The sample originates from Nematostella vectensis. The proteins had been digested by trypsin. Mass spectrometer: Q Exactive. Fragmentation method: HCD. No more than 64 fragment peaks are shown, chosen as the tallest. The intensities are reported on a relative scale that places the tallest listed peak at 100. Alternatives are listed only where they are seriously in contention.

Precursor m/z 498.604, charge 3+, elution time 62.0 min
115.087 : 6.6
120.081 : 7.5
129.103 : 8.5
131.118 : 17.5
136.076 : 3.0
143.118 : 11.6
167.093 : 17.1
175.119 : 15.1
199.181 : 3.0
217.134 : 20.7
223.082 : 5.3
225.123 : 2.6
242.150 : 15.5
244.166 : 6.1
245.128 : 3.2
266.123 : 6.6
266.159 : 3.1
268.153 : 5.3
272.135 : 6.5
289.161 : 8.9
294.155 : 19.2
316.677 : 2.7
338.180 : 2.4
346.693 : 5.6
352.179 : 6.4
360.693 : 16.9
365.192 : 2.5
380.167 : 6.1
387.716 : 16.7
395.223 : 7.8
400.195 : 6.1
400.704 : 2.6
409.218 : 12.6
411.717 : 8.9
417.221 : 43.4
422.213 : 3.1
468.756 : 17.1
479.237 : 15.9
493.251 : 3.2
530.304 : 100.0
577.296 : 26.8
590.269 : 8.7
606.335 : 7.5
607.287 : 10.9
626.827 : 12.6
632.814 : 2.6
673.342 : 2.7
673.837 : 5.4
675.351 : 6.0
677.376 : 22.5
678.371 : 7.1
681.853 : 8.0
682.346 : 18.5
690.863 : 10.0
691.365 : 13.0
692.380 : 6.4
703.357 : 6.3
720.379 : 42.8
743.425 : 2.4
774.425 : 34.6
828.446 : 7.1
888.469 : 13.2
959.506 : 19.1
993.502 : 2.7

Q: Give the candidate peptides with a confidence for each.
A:
* IQVH[Carbamidomethyl]ANPFLQNR (90%)

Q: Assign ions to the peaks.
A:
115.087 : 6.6 [unassigned]
120.081 : 7.5 [imm F]
129.103 : 8.5 [unassigned]
131.118 : 17.5 [unassigned]
136.076 : 3.0 [unassigned]
143.118 : 11.6 [unassigned]
167.093 : 17.1 [unassigned]
175.119 : 15.1 [y1]
199.181 : 3.0 [unassigned]
217.134 : 20.7 [int PF-CO]
223.082 : 5.3 [unassigned]
225.123 : 2.6 [b2-NH3]
242.150 : 15.5 [b2]
244.166 : 6.1 [unassigned]
245.128 : 3.2 [int PF]
266.123 : 6.6 [int H[Carbamidomethyl]A]
266.159 : 3.1 [int VH[Carbamidomethyl]-CO]
268.153 : 5.3 [b4^2]
272.135 : 6.5 [y2-NH3]
289.161 : 8.9 [y2]
294.155 : 19.2 [int VH[Carbamidomethyl]]
316.677 : 2.7 [unassigned]
338.180 : 2.4 [unassigned]
346.693 : 5.6 [unassigned]
352.179 : 6.4 [b6-NH3^2]
360.693 : 16.9 [b6^2]
365.192 : 2.5 [int VH[Carbamidomethyl]A]
380.167 : 6.1 [int H[Carbamidomethyl]AN]
387.716 : 16.7 [y6^2]
395.223 : 7.8 [unassigned]
400.195 : 6.1 [y3-NH3]
400.704 : 2.6 [b7-NH3^2]
409.218 : 12.6 [b7^2]
411.717 : 8.9 [unassigned]
417.221 : 43.4 [y3]
422.213 : 3.1 [int QVH[Carbamidomethyl]]
468.756 : 17.1 [unassigned]
479.237 : 15.9 [int VH[Carbamidomethyl]AN]
493.251 : 3.2 [int QVH[Carbamidomethyl]A]
530.304 : 100.0 [y4]
577.296 : 26.8 [y9^2]
590.269 : 8.7 [unassigned]
606.335 : 7.5 [b5]
607.287 : 10.9 [unassigned]
626.827 : 12.6 [y10^2]
632.814 : 2.6 [unassigned]
673.342 : 2.7 [unassigned]
673.837 : 5.4 [unassigned]
675.351 : 6.0 [unassigned]
677.376 : 22.5 [y5]
678.371 : 7.1 [unassigned]
681.853 : 8.0 [unassigned]
682.346 : 18.5 [y11-NH3^2]
690.863 : 10.0 [y11^2]
691.365 : 13.0 [y11^2 iso1]
692.380 : 6.4 [a6]
703.357 : 6.3 [b6-NH3]
720.379 : 42.8 [b6]
743.425 : 2.4 [unassigned]
774.425 : 34.6 [y6]
828.446 : 7.1 [unassigned]
888.469 : 13.2 [y7]
959.506 : 19.1 [y8]
993.502 : 2.7 [unassigned]

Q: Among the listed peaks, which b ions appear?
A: b2, b4, b5, b6 and b7.

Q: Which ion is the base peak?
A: Identity of m/z 530.304: y4 - the last 4 residues (LQNR), charge 1+.